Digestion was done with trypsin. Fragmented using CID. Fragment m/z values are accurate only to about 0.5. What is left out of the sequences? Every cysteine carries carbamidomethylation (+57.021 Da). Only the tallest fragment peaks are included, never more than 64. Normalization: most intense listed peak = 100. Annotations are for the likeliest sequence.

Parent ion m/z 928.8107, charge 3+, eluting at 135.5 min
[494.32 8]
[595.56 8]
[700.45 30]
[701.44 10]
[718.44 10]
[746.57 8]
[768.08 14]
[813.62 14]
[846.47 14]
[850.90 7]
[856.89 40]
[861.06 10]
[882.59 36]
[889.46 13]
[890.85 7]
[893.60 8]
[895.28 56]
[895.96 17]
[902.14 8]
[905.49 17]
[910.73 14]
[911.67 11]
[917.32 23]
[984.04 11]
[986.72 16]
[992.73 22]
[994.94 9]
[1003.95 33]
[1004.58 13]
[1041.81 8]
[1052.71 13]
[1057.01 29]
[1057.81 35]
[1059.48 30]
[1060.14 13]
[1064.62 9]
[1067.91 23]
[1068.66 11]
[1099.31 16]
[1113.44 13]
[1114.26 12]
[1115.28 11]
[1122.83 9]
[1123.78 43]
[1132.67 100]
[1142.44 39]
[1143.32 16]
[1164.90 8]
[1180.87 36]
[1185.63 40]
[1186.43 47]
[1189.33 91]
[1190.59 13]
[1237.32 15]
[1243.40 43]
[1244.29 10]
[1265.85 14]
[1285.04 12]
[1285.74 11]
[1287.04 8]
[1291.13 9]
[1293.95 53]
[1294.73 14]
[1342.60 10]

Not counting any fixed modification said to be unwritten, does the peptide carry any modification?
Yes (a heavy SILAC label on K17 and a heavy SILAC label on K25).

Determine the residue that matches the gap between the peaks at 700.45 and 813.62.
With a residue mass of 113.08, leucine or isoleucine (L/I) matches the gap of 113.17.

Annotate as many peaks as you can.
m/z 700.45: y6
m/z 813.62: y7 +I
m/z 1064.62: y9 +K(+8)D
m/z 1265.85: y11 +SN
m/z 746.57: y13^2 +IL
m/z 846.47: y15^2 +AE
m/z 992.73: y17^2 +EY
m/z 1057.01: y18^2 +E
m/z 1142.44: y20^2 +GL
m/z 1185.63: y21^2 +S
m/z 1243.40: y22^2 +D
m/z 1293.95: y23^2 +T
m/z 1342.60: y24^2 +P
m/z 895.28: y24^3
m/z 861.06: b16^2
m/z 986.72: b18^2 +K(+8)D
m/z 1164.90: b21^2 +IPF
m/z 701.44: y6+i

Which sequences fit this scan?
TPTDSGLEEYAEILSNK(+8)DIPFTTVK(+8)
How sure: 0.99

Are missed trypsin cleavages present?
The peptide contains none.

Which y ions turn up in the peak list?
y6, y7, y9, y11, y13, y15, y17, y18, y20, y21, y22, y23 and y24.

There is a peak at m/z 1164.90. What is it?
Ion: b21^2. m/z: 1164.90. Corresponds to the first 21 residues (TPTDSGLEEYAEILSNKDIPF), charge 2+.